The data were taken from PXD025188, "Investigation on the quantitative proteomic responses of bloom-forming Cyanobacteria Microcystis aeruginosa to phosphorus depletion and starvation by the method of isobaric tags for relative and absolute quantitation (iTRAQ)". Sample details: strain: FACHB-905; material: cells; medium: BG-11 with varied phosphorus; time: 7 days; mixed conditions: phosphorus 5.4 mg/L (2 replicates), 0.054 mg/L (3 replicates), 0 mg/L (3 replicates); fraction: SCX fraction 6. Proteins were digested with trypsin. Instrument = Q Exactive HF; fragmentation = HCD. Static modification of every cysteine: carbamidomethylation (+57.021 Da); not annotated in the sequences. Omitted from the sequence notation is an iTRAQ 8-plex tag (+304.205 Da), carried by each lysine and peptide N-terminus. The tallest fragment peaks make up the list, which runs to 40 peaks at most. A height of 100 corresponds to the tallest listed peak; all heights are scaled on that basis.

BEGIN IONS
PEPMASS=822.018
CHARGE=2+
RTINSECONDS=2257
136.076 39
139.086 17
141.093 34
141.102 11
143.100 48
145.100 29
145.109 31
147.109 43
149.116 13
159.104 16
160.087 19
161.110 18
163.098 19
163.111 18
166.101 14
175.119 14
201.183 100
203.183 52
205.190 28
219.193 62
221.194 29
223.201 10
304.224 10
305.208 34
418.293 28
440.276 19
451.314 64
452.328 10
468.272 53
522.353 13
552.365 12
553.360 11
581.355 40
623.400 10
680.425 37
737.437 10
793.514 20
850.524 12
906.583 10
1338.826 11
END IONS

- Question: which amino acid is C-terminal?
  K, that is, lysine.

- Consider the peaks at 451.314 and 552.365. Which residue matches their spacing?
  Spacing 101.051 -> threonine (T), residue mass 101.048.

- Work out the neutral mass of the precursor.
  1642.021 Da. Working: subtract the proton mass 1.00728 from the m/z, then multiply by 2.

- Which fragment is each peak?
  451.314 y1 | 468.272 b1 | 581.355 b2 | 136.076 Imm-Y | 680.425 b3 | 305.208 cleaved tag | 793.514 b4 | 440.276 a1 | 850.524 y5 | 552.365 y2 | 553.360 a2 | 737.437 y4 | 623.400 y3 | 906.583 b5

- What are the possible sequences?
  YLVILNATK, probability 0.99